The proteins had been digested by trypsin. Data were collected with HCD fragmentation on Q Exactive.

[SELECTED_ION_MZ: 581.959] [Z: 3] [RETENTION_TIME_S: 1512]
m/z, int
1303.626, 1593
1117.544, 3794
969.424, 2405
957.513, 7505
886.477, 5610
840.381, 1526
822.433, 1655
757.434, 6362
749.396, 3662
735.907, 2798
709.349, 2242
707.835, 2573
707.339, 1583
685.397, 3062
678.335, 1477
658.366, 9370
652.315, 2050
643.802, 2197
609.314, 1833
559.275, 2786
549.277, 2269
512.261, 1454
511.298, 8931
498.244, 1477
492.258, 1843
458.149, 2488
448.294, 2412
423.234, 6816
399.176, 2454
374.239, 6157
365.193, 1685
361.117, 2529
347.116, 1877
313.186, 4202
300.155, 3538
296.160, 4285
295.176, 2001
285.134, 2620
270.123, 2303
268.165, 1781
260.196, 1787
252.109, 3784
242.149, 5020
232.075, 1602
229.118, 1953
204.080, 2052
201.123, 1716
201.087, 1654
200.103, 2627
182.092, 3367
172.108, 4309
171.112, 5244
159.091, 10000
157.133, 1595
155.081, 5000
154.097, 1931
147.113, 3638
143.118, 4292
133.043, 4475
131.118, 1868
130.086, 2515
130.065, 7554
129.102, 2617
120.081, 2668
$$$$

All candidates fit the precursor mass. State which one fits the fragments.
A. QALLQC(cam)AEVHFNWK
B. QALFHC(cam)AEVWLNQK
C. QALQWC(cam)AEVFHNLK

QALQWC(cam)AEVFHNLK, option C. The matched b and y ions number 3 for A, 4 for B and 14 for C.

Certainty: 0.99
Assigned peaks:
- y1, 147.113
- y2, 260.196
- y3, 374.239
- y4, 511.298
- y5, 658.366
- y6, 757.434
- y7, 886.477
- y8, 957.513
- y9, 1117.544
- y9^2, 559.275
- y10, 1303.626
- y10^2, 652.315
- b2, 200.103
- b3, 313.186
- y1-H2O, 129.102
- y1-NH3, 130.086
- y10-NH3^2, 643.802
- y11-H2O^2, 707.339
- y11-NH3^2, 707.835
- b2-H2O, 182.092
- b3-H2O, 295.176
- b3-NH3, 296.160
- b4-H2O, 423.234
- b5-H2O, 609.314
- b7-H2O, 840.381
- b8-H2O, 969.424
- a2, 172.108
- internal-AE, 201.087
- internal-EV-CO, 201.123
- internal-C(cam)A-CO, 204.080
- internal-EV, 229.118
- internal-C(cam)A, 232.075
- internal-LQ, 242.149
- internal-HN, 252.109
- internal-FH, 285.134
- internal-AEV, 300.155
- internal-WC(cam), 347.116
- internal-C(cam)AE, 361.117
- internal-HNL, 365.193
- internal-FHN, 399.176
- internal-VFHN, 498.244
- internal-FHNL, 512.261
- Imm-F, 120.081
- Imm-C(cam), 133.043
- Imm-W, 159.091